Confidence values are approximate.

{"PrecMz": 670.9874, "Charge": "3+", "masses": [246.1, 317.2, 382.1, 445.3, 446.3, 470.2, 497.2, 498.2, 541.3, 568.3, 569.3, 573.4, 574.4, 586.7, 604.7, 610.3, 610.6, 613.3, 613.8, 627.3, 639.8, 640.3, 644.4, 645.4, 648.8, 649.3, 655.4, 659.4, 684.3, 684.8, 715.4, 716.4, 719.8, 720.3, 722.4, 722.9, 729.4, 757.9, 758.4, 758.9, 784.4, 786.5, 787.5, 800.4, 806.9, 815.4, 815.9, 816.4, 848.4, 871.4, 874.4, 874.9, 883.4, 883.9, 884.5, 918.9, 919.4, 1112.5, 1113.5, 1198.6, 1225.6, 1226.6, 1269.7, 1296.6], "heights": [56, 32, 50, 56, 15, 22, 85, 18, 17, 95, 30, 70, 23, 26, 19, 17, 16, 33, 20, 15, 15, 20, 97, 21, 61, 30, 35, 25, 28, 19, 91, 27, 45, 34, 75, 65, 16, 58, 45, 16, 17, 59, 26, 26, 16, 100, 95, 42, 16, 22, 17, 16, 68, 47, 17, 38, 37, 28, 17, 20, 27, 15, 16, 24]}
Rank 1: (-17.03)-QAAQDASDAAEALAAAQQAAR
Certainty: confident
Could also be: none
Formula: C81H131N27O33
Monoisotopic mass: 2009.9403 Da
Cleavages seen: 13 of 20
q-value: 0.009
Protein: Allergen V5/Tpx-1 family protein (Blon_1259, B7GRB7)
Precursor neutral mass: 2009.940 Da
Order not shown by the fragments: Q1-Q4, D8-A12
Assignments: y2 (246.1), y3 (317.2), b4 (382.1), y4 (445.3), y4 iso1 (446.3), b5 (497.2), b5 iso1 (498.2), y11-H2O^2 (541.3), b6 (568.3), b6 iso1 (569.3), y5 (573.4), y5 iso1 (574.4), b13^2 (613.3), y6-NH3 or a7 (627.3), b14-H2O^2 (639.8), y6 (644.4), y6 iso1 (645.4), b14^2 (648.8), b7 (655.4), b15^2 (684.3), y7 (715.4), y7 iso1 (716.4), b16^2 (719.8), y15^2 (722.4), y16^2 (757.9), y8 (786.5), y8 iso1 (787.5), y17^2 (815.4), b18^2 (848.4), b19-H2O^2 (874.4), b19^2 (883.4), b20^2 (918.9), b12 (1112.5), b12 iso1 (1113.5), b13 (1225.6), b13 iso1 (1226.6), b14 (1296.6)

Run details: The study's record names Bifidobacterium longum subsp. infantis and Bifidobacterium longum subsp. infantis ATCC 15697 = JCM 1222 = DSM 20088. Enzyme used for proteolysis: trypsin. Note that the instrument was Orbitrap Fusion. Low-resolution MS/MS; allow 0.5 m/z on fragment masses.